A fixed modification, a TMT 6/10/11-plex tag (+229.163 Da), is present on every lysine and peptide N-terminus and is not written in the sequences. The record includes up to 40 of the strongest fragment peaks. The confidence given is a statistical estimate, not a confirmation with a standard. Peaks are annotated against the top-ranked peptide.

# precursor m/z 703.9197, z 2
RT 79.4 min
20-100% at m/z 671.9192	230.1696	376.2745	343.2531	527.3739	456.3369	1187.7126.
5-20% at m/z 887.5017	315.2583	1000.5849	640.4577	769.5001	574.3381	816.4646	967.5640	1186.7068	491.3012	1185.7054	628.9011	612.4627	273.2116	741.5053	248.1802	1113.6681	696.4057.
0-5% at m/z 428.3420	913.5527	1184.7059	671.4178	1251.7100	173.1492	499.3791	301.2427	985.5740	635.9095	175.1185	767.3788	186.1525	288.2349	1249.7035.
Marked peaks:
y(1) +K	376.2745
y(2) +D	491.3012
y(4) +EM[+15.9949]	767.3788
b(1) +L	343.2531
b(2) +L	456.3369
b(3) +A	527.3739
b(4) +I	640.4577
b(5) +E	769.5001
y(3)-CH4SO	574.3381
y(5)-CH4SO	816.4646
y(6)-CH4SO	887.5017
y(7)-CH4SO	1000.5849
b(7)-CH4SO	967.5640
a(1)	315.2583
a(2)	428.3420
a(3)	499.3791
a(4)	612.4627
a(5)	741.5053
prec-CH4SO++	671.9192
tag ion	230.1696
Peptide: LLAIEM[+15.9949]DK - secure
Molecular formula: C57[13C]8H113N11[15N]2O18S
Explained intensity: 80%
Measured neutral mass: 1405.825 Da
Residues the ladder does not order: none

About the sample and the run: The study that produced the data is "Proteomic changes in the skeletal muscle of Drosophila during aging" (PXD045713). Organism(s): Drosophila melanogaster. Recorded for this sample: run type: fraction series; strain: w1118; material: thorax (skeletal muscle), male; mixed conditions: age 1 week and 8 weeks; fraction: 3. Digestion: trypsin. Instrument: Orbitrap Fusion (fragmentation by HCD).